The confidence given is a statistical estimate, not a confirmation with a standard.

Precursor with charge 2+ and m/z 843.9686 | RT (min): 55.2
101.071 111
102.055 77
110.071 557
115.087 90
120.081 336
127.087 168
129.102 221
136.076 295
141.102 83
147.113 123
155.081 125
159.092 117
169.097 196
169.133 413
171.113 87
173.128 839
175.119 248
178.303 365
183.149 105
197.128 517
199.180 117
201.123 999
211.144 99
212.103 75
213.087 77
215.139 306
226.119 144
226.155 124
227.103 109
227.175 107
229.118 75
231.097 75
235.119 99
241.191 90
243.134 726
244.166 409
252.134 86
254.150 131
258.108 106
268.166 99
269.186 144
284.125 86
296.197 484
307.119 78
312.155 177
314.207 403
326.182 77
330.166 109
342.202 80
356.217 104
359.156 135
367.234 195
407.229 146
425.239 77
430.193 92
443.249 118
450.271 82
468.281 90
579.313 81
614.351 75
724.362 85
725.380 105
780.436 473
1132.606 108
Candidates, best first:
1) SLLELPVVATEQYPK: 80%
Peaks accounted for: b_2 = 201.12; a_2 = 173.13; b_3-H2O = 296.20; y_2 = 244.17; b_3 = 314.21; Y immonium = 136.08; y_1-H2O = 129.10; internal PVVA = 367.23; y_3 = 407.23; internal TEQ = 359.16; y_2-H2O = 226.16; y_1 = 147.11; b_4 = 443.25; Q immonium = 101.07; internal LLE = 356.22; internal ATEQ = 430.19; internal PVVAT = 468.28; E immonium = 102.06; b_4-H2O = 425.24

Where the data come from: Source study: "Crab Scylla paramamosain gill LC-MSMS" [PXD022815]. Organism: Scylla paramamosain. Enzyme: trypsin. Instrument: Orbitrap Fusion Lumos (fragmentation by HCD).